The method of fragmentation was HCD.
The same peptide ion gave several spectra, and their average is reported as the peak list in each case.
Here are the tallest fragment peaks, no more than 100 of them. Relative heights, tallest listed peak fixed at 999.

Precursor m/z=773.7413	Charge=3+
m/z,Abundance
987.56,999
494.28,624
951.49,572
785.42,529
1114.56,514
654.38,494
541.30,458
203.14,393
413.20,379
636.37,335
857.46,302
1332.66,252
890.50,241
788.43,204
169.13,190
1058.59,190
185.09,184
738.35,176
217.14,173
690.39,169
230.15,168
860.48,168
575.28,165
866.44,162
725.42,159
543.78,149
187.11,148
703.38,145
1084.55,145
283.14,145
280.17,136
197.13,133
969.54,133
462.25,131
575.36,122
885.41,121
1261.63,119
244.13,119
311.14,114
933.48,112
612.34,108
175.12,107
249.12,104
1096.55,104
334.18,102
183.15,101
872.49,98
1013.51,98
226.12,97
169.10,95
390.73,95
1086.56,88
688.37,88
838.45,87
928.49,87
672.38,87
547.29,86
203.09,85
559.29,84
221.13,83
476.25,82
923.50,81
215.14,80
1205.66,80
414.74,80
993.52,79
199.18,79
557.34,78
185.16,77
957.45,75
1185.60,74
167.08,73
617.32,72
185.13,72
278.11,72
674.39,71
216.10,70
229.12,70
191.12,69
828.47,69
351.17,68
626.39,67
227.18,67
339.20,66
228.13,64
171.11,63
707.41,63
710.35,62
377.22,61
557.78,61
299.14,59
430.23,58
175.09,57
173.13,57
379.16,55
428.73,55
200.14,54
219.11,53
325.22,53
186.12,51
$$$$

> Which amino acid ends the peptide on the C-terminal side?
Leucine or isoleucine [L/I].

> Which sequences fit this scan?
FTKPVTGGYYFAPSLDKLMAL, probability 0.99

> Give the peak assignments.
167.08 = PS-H2O internal, 169.10 = AP internal, 169.13 = PV-CO internal, 175.09 = MA-CO internal, 185.09 = PS internal, 185.13 = y2-H2O, 191.12 = FA-CO internal, 197.13 = PV internal, 203.09 = MA internal, 203.14 = y2, 216.10 = TGG internal, 219.11 = FA internal, 221.13 = a2, 229.12 = LD internal, 230.15 = TK internal, 244.13 = DK internal, 249.12 = b2, 278.11 = GGY internal, 283.14 = YF-CO internal, 311.14 = YF internal, 325.22 = KPV internal, 334.18 = y3, 377.22 = b3, 379.16 = TGGY internal, 413.20 = PSLD internal, 476.25 = b9(2+), 494.28 = y9(2+), 541.30 = PSLDK internal, 557.78 = b10(2+), 575.28 = PVTGGY internal, 575.36 = y5, 654.38 = PSLDKL internal, 672.38 = y6-H2O, 674.39 = b6, 690.39 = y6, 788.43 = b8, 872.49 = y8-H2O, 890.50 = y8, 923.50 = a9, 933.48 = b9-H2O, 951.49 = b9, 969.54 = y9-H2O, 987.56 = y9, 993.52 = b18(2+), 1058.59 = y10, 1086.56 = a10, 1096.55 = b10-H2O, 1114.56 = b10, 1205.66 = y11, 1261.63 = b11, 1332.66 = b12

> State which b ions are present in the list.
b2, b3, b6, b8, b9, b10, b11, b12 and b18.